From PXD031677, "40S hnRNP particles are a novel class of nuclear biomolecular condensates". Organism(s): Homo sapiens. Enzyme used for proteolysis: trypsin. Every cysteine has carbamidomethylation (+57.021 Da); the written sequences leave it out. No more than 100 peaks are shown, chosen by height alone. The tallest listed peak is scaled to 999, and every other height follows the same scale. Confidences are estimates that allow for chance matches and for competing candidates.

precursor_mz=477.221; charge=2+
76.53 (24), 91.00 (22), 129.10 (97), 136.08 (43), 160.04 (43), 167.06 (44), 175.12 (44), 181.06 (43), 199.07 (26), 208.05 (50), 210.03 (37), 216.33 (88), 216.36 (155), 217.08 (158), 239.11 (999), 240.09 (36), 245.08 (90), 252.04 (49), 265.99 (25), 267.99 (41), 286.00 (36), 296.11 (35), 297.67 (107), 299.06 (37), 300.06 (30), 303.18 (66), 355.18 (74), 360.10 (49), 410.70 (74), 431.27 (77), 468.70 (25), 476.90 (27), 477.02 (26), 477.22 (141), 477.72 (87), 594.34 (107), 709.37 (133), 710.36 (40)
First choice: DEDYKQR [99%]
Mods: none
Calculated mass: 952.4250 Da
Bond coverage: 5 of 6
Protein: Heterogeneous nuclear ribonucleoprotein U (HNRNPU, Q00839)
Location: 610-616
Precursor neutral mass: 952.427 Da
Order not fixed by the main ion series: D1-E2
Interpreted peaks:
* 136.08 = imm. Y
* 175.12 = y1
* 217.08 = a2
* 245.08 = b2
* 297.67 = y4 2+
* 303.18 = y2
* 355.18 = y5 2+
* 360.10 = b3
* 410.70 = y6-H2O 2+
* 431.27 = y3
* 468.70 = precursor-NH3 2+
* 477.22 = precursor 2+
* 477.72 = precursor 2+ iso1
* 594.34 = y4
* 709.37 = y5
* 710.36 = y5 iso1